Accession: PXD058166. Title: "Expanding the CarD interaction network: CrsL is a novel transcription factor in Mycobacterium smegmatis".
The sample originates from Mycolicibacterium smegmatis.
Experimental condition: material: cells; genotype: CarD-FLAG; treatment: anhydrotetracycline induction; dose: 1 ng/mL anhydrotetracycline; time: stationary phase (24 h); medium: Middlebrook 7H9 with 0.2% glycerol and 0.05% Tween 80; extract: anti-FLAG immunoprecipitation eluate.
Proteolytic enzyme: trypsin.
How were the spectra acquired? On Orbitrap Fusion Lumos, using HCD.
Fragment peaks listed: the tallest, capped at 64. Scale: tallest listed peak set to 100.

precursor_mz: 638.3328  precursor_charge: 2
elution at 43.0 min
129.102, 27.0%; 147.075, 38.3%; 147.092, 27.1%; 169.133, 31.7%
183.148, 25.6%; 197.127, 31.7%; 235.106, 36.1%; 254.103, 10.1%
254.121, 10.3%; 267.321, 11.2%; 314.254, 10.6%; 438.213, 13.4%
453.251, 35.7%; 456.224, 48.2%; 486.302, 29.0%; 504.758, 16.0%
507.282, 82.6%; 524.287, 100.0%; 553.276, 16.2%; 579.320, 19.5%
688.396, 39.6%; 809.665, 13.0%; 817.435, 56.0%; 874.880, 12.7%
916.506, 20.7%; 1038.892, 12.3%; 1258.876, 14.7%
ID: DFPVETTPLTR (confident, 99%)
PTMs: none
Explained intensity: 33%
Bond coverage: 5 of 10
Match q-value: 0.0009
Peaks accounted for: 235.106 a2+; 486.302 y4+; 507.282 y9++; 688.396 y6+; 817.435 y7+; 916.506 y8+